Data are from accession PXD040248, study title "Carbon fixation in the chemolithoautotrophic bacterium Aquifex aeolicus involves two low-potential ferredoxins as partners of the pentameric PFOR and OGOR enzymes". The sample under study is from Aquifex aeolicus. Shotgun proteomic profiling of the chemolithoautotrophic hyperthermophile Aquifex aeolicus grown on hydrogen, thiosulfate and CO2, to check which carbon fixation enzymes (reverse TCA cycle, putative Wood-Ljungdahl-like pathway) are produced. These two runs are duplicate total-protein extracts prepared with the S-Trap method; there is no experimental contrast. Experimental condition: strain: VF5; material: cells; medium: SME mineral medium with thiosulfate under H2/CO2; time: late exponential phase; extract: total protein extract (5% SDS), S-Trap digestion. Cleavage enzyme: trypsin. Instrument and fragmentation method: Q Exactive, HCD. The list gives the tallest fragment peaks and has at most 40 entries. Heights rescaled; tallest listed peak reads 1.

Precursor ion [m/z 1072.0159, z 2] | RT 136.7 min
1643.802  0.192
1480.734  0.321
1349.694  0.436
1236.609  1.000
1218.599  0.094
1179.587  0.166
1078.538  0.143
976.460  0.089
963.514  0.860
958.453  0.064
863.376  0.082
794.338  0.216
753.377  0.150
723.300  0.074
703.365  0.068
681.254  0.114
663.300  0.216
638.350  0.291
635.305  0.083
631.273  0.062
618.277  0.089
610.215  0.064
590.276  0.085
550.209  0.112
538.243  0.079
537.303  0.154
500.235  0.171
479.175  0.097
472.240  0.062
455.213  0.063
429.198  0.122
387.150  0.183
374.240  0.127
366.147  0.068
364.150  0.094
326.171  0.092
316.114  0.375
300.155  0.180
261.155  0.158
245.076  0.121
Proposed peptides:
1. LADEAYMIGTDPLDTYLNK (prob. 0.99)
Modified residues: none
Calculated monoisotopic mass: 2142.0191 Da
Precursor error: -0.9 ppm
Matched intensity: 86%
Residues the ladder does not order: L1-D3, P12-L13, N18-K19
Marked peaks: y11 1236.61, y8 963.51, y12 1349.69, ADE internal 316.11, y13 1480.73, y5 638.35, b7 794.34, b6 663.30, y14 1643.80, ADEA internal 387.15, b3 300.16, b5 500.24, y10 1179.59, y2 261.16, y4 537.30, y6 753.38, y9 1078.54, y3 374.24, b4 429.20, DE internal 245.08, DEAY internal 479.18, y11-18 1218.60, EAY internal 364.15, DPL internal 326.17, a6 635.31, PLDTYL internal 703.37, AYM internal 366.15, a5 472.24